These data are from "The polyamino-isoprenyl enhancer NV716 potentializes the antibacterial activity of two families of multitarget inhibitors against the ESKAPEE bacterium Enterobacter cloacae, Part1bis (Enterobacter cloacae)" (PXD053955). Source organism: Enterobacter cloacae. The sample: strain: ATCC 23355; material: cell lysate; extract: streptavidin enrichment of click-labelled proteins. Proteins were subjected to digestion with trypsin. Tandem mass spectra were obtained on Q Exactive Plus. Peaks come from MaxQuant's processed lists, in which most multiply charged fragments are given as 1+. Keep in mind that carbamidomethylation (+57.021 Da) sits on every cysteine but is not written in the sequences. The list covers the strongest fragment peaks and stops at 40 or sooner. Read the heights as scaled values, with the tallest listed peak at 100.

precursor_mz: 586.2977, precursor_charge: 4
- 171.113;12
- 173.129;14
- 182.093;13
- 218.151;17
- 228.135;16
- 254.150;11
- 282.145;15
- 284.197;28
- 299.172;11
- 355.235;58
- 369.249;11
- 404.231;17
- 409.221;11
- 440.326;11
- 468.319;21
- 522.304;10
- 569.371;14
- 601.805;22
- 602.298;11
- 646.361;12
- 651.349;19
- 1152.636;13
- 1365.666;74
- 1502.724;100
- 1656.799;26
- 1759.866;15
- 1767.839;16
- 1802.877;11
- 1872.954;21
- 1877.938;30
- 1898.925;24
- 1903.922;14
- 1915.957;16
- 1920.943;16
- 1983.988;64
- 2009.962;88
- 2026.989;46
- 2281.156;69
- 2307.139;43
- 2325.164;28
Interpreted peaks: y2 +AK 218.151, y3 +W 404.231, y5 +IE 646.361, y10^2+ 601.805, y11 +Y 1365.666, y12 +H 1502.724, y14 +EK(carb) 1802.877, y15 +I 1915.957, b3 +QAV 299.172, y13-NH3 1656.799, y15-NH3 1898.925, y16-NH3 2026.989, b2-H2O 182.093, b3-NH3 282.145, b4-H2O 409.221, b5-H2O 522.304, b6-H2O 651.349, b16-H2O 1920.943, internal AV 171.113, internal VQ 228.135
Plausible peptides:
#1 QAVQIEK(carb)HYGRPMDIEWAK - 0.90
Modifications: carbamylation on K7; Error: -0.9 ppm; Matched intensity: 46%; Measured neutral mass: 2341.162 Da; Residues the ladder does not order: Q1-V3, E6-K7, G10-D14, I15-E16, A18-K19